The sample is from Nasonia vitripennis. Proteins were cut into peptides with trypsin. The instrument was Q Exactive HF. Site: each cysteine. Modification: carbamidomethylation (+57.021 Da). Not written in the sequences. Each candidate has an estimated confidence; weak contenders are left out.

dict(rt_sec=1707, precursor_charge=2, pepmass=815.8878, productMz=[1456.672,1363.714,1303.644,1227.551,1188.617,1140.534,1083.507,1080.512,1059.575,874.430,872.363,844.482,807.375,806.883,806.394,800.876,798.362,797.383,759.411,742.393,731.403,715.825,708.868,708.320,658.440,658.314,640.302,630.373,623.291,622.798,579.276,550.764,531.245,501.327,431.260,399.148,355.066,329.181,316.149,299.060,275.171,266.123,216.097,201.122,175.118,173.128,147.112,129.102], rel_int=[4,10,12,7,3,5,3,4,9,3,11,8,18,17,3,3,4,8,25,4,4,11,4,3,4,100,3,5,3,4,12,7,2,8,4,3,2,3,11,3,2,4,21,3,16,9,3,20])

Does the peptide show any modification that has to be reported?
No modifications to list.

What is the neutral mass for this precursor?
Taking the proton mass 1.00728 off the m/z and then multiplying by 2 gives 1629.761 Da.

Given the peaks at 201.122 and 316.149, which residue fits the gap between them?
The separation is 115.027, consistent with aspartate (D) at residue mass 115.027.

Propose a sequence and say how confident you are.
1. SLDASGPEDEEGIRR [99%]

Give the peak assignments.
  658.31 y12++
  759.41 y6
  216.10 int(ASG)
  807.38 precursor-NH3++
  806.88 precursor-H2O++
  175.12 y1
  579.28 y10++
  715.83 y13++
  872.36 b9
  316.15 b3
  173.13 a2
  501.33 y4
  550.76 y9++
  1227.55 y11-NH3
  630.37 y5
  1140.53 y10-NH3
  1456.67 b14
  742.39 y6-NH3
  622.80 y11++
  399.15 int(GPED)
  201.12 b2
  1083.51 y9-NH3
  874.43 y7
  531.25 b6

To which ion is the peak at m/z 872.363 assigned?
The signal at m/z 872.363 corresponds to b9, namely the first 9 residues (SLDASGPED), charge 1+.

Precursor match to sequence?
Calc. m/z 815.8870, error +1.0 ppm.

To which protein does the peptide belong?
palmitoyl-protein hydrolase (A0A7M7G4V1), residues 83 to 97.